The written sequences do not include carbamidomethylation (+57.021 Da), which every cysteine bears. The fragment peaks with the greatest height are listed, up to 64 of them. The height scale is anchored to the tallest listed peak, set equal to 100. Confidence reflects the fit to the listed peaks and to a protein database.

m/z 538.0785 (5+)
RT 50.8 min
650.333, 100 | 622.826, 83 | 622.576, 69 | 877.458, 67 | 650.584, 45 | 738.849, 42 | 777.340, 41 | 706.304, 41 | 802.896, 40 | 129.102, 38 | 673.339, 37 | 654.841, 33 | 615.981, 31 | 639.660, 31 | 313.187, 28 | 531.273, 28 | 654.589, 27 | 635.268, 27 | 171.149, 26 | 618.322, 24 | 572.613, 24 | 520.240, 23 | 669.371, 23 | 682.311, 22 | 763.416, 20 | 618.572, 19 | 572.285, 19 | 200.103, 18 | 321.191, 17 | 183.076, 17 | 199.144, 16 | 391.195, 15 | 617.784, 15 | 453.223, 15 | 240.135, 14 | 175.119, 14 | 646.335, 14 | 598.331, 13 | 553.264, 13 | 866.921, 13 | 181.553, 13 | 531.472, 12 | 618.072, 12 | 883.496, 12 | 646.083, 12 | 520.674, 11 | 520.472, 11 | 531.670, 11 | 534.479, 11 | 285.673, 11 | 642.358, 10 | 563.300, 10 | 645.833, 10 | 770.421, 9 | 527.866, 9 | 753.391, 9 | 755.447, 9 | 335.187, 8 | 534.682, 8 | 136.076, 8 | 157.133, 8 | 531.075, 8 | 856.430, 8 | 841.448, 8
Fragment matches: 175.12 y1 +R, 391.20 y3 +SE, 520.24 y4 +E, 635.27 y5 +D, 706.30 y6 +A, 777.34 y7 +A, 453.22 y8++ +K, 553.26 y10++ +AE, 617.78 y11++ +E, 682.31 y12++ +E, 738.85 y13++ +L, 802.90 y14++ +K, 866.92 y15++ +Q, 615.98 y16+++ +L, 639.66 y17+++ +A, 673.34 y18+++ +T, 200.10 b2 +AQ, 598.33 b5 +ERL, 669.37 b6 +A, 335.19 b6++, 770.42 b7 +T, 841.45 b8 +A, 183.08 b2-NH3, 753.39 b7-NH3, 534.48 precursor-H2O^5, 534.68 precursor-NH3^5, 313.19 int. ALQ
Possible peptides:
1) AQERLATALQKLEEAEKAADESER, probability 99%
Mods: none; Molecular formula: C111H188N34O43; Theoretical neutral mass: 2685.3570 Da; Matched intensity: 40%; Neutral mass: 2685.356 Da; Order taken from the database: A1-Q2, E3-L5, A15-E16, S22-E23

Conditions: The sample was prepared from Homo sapiens. Sample details: strain: HAP1; material: cells; genotype: ADO knockout, transfected with JUNB-FLAG plasmid; health: chronic myelogenous leukemia derived cell line; treatment: non-targeting control siRNA; dose: 25 nM siRNA; medium: IMDM; extract: JUNB-FLAG immunoprecipitation (Flag-Trap), Arg-C digest. Run on Orbitrap Eclipse, fragmented with HCD.